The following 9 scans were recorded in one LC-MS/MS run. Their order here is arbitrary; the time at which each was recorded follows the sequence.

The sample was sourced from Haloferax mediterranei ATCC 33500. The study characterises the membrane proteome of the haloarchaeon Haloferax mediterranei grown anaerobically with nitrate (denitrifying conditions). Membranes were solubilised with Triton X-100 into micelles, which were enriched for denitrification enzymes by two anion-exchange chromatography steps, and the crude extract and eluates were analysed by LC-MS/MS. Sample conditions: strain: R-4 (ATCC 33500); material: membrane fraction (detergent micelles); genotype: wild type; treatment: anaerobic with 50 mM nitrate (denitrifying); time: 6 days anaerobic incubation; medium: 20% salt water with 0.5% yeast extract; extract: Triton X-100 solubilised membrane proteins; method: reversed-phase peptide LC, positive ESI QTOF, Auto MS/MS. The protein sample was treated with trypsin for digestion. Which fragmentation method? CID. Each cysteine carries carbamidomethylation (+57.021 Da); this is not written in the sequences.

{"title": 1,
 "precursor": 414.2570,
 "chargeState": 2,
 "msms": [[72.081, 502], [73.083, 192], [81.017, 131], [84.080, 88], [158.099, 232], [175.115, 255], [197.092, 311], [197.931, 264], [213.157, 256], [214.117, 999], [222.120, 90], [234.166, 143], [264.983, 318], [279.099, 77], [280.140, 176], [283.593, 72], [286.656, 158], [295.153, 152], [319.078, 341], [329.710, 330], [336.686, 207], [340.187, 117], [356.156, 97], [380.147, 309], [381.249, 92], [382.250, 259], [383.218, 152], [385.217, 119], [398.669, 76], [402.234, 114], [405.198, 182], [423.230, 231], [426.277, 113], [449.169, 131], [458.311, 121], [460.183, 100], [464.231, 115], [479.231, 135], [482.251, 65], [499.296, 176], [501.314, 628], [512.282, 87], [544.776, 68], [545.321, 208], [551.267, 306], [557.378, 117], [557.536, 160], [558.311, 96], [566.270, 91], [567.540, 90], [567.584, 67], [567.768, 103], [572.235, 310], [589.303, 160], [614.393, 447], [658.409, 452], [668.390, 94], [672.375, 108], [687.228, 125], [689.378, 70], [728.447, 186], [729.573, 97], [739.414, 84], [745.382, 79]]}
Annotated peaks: {"501.314": "y4+", "614.393": "y5+ +I", "728.447": "y6+ +N", "214.117": "b2+ +VN", "426.277": "b4+ +IV", "385.217": "y3-NH3+", "197.092": "b2-NH3+", "72.081": "V immonium"}
Leading candidate: VNIVINR (0.98)
tR = 38.5 min

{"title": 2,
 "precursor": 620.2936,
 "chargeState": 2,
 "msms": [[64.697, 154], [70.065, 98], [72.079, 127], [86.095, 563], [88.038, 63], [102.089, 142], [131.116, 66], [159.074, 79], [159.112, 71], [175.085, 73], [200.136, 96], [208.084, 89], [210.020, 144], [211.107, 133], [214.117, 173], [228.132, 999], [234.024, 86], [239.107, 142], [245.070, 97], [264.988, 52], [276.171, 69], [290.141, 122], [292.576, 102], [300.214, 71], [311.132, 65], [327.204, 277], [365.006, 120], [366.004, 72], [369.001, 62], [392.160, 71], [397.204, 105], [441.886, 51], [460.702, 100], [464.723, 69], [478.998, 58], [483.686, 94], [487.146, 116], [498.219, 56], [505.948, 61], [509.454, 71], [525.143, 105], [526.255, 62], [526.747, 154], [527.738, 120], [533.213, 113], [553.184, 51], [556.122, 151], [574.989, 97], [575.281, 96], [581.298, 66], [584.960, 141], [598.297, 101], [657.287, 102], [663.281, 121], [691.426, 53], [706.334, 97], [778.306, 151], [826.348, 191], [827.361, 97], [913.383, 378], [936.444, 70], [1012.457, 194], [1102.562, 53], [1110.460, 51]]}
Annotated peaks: {"290.141": "y2+ +DR", "663.281": "y5+ +NCV", "826.348": "y6+ +Y", "913.383": "y7+ +S", "1012.457": "y8+ +V", "228.132": "b2+ +LN", "327.204": "b3+ +V", "498.219": "y8-NH3++", "211.107": "b2-NH3+", "397.204": "b4-NH3+", "200.136": "a2+", "214.117": "internal-NV", "72.079": "V immonium", "86.095": "L/I immonium", "88.038": "D immonium"}
Leading candidate: LNVSYNCVDR (0.99)
tR = 39.1 min

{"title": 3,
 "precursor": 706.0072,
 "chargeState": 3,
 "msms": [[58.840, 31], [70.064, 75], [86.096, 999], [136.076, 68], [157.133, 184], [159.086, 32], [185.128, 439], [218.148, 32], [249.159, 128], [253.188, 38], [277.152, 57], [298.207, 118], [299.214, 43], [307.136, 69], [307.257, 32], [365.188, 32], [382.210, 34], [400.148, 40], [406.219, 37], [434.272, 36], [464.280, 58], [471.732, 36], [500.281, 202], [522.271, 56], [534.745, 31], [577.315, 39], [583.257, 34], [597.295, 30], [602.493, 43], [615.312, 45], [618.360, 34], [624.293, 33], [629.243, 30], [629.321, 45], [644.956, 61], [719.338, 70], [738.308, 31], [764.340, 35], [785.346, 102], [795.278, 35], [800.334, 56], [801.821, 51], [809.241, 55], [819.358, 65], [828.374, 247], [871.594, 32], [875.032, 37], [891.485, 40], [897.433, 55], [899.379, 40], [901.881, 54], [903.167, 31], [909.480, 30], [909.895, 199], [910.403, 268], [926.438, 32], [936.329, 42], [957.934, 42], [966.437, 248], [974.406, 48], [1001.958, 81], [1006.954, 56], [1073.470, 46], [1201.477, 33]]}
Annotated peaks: {"218.148": "y2+ +AK", "500.281": "y5+ +GPQ", "615.312": "y6+ +D", "974.406": "y9+ +DED", "1073.470": "y10+ +V", "719.338": "y14++", "828.374": "y16++ +SM", "909.895": "y17++ +Y", "966.437": "y18++ +L", "1001.958": "y19++ +A", "185.128": "b2+ +LA", "298.207": "b3+ +L", "522.271": "b10++", "629.321": "b12++ +VD", "597.295": "y6-H2O+", "819.358": "y16-H2O++", "957.934": "y18-NH3++", "926.438": "b9-H2O+", "157.133": "a2+", "249.159": "internal-LY-CO", "277.152": "internal-LY", "70.064": "P immonium", "86.096": "L/I immonium", "136.076": "Y immonium", "910.403": "y17++ isotope"}
Leading candidate: LALYSMGAHVVDEDDGPQAK (0.99)
tR = 63.6 min

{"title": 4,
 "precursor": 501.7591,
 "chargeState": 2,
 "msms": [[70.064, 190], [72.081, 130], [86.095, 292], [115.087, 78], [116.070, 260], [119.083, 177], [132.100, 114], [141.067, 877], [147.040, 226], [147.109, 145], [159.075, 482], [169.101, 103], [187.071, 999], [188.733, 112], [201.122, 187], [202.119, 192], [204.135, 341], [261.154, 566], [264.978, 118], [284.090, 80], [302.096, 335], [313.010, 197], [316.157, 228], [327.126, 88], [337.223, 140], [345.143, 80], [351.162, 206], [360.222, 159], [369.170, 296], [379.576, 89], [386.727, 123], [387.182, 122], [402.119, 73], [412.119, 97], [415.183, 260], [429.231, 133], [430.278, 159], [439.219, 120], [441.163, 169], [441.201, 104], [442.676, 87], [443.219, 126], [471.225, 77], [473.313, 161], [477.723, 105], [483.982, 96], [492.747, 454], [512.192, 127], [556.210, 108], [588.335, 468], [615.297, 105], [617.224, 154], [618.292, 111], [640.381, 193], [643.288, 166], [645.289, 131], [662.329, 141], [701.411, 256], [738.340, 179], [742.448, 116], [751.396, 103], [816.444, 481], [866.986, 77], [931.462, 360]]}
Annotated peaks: {"204.135": "y2+ +GK", "261.154": "y3+ +G", "360.222": "y4+ +V", "473.313": "y5+ +L", "588.335": "y6+ +D", "701.411": "y7+ +L", "816.444": "y8+ +D", "931.462": "y9+ +D", "187.071": "b2+ +AD", "302.096": "b3+ +D", "415.183": "b4+ +L", "643.288": "b6+ +DL", "284.090": "b3-H2O+", "512.192": "b5-H2O+", "159.075": "a2+", "387.182": "a4+", "615.297": "a6+", "492.747": "precursor-H2O++", "72.081": "V immonium", "86.095": "L/I immonium"}
Leading candidate: ADDLDLVGGK (0.99)
tR = 43.1 min

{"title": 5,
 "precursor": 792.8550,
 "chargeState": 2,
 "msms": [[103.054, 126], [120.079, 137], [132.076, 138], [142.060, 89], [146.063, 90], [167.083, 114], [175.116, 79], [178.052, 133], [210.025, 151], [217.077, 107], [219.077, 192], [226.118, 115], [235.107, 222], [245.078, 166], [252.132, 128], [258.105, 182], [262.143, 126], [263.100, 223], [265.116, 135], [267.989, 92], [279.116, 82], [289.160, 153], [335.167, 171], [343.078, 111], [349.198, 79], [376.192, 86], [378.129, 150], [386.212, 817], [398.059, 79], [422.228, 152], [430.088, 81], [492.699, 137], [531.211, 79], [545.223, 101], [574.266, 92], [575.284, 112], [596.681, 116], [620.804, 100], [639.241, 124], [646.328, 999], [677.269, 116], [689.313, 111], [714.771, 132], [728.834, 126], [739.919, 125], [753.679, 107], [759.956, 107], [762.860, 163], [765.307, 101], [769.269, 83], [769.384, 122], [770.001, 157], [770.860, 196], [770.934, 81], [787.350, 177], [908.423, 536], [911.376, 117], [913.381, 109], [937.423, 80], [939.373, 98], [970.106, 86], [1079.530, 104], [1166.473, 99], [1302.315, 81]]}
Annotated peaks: {"175.116": "y1+ +R", "289.160": "y2+ +N", "386.212": "y3+ +P", "646.328": "y5+ +PY", "908.423": "y7+ +DF", "263.100": "b2+ +FD", "378.129": "b3+ +D", "677.269": "b6+ +EGI", "939.373": "b8+ +DF", "235.107": "a2+", "911.376": "a8+", "120.079": "F immonium"}
Leading candidate: FDDEGIDFPYPNR (0.99)
tR = 70.4 min

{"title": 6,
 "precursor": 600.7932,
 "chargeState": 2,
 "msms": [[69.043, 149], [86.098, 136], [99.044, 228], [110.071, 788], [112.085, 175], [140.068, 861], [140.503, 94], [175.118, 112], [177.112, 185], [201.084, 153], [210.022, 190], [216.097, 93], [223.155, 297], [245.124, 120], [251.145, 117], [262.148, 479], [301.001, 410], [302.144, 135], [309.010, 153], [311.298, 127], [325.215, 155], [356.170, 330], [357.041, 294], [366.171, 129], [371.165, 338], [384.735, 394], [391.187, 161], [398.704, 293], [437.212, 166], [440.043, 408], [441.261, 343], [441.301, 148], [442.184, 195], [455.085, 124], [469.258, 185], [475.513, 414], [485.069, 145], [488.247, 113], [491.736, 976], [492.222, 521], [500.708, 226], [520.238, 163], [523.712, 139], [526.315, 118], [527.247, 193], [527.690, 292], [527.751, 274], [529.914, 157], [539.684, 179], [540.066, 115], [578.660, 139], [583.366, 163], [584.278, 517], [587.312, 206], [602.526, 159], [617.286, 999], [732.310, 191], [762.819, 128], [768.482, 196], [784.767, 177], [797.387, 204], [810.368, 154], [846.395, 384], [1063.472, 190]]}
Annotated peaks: {"175.118": "y1+ +R", "262.148": "y2+ +S", "391.187": "y3+ +E", "520.238": "y4+ +E", "617.286": "y5+ +P", "732.310": "y6+ +D", "491.736": "y8++ +HL", "527.247": "y9++ +A", "356.170": "b3+ +FAH", "469.258": "b4+ +L", "584.278": "b5+ +D", "810.368": "b7+ +PE", "245.124": "y2-NH3+", "441.261": "a4+", "437.212": "internal-AHLD", "86.098": "L/I immonium", "110.071": "H immonium", "112.085": "R-NH3 immonium"}
Leading candidate: FAHLDPEESR (0.90)
tR = 30.8 min

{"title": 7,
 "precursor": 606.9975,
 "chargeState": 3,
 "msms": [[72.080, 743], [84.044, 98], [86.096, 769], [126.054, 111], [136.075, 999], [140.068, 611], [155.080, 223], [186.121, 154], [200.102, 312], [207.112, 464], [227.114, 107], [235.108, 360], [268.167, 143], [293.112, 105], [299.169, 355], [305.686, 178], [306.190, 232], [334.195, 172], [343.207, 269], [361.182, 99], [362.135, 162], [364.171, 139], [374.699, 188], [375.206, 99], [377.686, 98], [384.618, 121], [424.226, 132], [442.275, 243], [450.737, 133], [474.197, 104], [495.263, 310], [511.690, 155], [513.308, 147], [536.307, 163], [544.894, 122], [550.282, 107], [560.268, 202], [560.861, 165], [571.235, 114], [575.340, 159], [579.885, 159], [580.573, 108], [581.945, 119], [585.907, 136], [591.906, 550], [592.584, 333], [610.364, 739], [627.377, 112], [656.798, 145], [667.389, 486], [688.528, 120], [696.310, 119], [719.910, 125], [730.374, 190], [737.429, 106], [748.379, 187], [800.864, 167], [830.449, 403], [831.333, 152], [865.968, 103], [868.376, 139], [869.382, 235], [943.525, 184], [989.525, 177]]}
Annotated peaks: {"343.207": "y3+ +PAR", "442.275": "y4+ +V", "513.308": "y5+ +A", "610.364": "y6+ +P", "305.686": "y6++", "667.389": "y7+ +G", "334.195": "y7++", "830.449": "y8+ +Y", "943.525": "y9+ +L", "536.307": "y10++ +Q", "235.108": "b2+ +AY", "748.379": "b7+", "989.525": "b9+ +QL", "719.910": "y14-NH3++", "865.968": "y16-NH3++", "560.268": "b5-H2O+", "730.374": "b7-H2O+", "207.112": "a2+", "155.080": "internal-GP", "200.102": "internal-AQ", "268.167": "internal-PAV", "293.112": "internal-YE", "299.169": "internal-VAQ", "72.080": "V immonium", "84.044": "E-H2O immonium", "86.096": "L/I immonium", "136.075": "Y immonium"}
Leading candidate: AYETLVAQLYGPAVPAR (0.99)
tR = 80.8 min

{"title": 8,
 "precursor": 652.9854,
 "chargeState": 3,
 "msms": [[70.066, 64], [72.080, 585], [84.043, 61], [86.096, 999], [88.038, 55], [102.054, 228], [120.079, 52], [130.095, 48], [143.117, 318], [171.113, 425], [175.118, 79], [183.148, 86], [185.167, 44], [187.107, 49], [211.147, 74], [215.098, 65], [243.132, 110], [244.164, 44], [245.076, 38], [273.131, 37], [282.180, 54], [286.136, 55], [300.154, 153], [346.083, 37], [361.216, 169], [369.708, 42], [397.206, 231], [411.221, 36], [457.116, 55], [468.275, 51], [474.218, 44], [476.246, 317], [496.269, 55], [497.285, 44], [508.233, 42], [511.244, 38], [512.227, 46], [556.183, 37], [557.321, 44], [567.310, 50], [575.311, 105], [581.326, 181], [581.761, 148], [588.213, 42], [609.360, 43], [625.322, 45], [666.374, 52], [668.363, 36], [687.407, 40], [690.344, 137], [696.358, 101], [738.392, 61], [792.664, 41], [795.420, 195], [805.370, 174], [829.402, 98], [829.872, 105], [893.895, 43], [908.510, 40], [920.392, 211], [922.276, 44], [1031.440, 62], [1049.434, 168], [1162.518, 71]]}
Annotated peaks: {"175.118": "y1+ +R", "361.216": "y3+ +SV", "476.246": "y4+ +D", "575.311": "y5+ +V", "690.344": "y6+ +D", "805.370": "y7+ +D", "920.392": "y8+ +D", "1049.434": "y9+ +E", "1162.518": "y10+ +L", "581.761": "y10++", "829.402": "y15++", "171.113": "b2+ +AV", "300.154": "b3+ +E", "397.206": "b4+ +P", "581.326": "b6+ +LA", "696.358": "b7+ +D", "795.420": "b8+ +V", "908.510": "b9+ +L", "1031.440": "y9-H2O+", "143.117": "a2+", "668.363": "a7+", "187.107": "internal-SV", "243.132": "internal-LE", "245.076": "internal-ED", "282.180": "internal-PLA", "411.221": "internal-EPLA", "609.360": "internal-PLADVL", "70.066": "P immonium", "72.080": "V immonium", "84.043": "E-H2O immonium", "86.096": "L/I immonium", "88.038": "D immonium", "102.054": "E immonium"}
Leading candidate: AVEPLADVLEDDDVDSVR (0.99)
tR = 82.8 min

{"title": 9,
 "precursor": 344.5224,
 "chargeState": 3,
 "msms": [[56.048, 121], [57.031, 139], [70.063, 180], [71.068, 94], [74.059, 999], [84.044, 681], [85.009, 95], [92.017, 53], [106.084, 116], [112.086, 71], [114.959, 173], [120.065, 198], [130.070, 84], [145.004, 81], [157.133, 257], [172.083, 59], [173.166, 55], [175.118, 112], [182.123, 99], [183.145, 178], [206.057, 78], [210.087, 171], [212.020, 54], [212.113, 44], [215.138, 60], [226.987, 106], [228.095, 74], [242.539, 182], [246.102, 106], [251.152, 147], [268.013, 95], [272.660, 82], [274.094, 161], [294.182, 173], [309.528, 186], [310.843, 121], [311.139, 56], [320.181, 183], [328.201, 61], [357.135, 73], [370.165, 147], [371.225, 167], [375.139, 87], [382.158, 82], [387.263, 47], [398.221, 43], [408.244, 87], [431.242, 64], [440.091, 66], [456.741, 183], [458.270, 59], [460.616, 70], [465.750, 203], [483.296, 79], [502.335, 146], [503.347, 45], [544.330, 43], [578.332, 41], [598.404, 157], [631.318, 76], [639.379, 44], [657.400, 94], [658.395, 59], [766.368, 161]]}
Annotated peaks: {"74.059": "y1++ +K", "294.182": "y2+ +F", "431.242": "y3+ +H", "544.330": "y4+ +L", "657.400": "y5+ +I", "408.244": "y7++ +GT", "465.750": "y8++ +D", "371.225": "y6-NH3++", "456.741": "y8-H2O++", "357.135": "b4-H2O+", "398.221": "internal-LHF"}
Leading candidate: TDGTILHFK (0.99)
tR = 47.0 min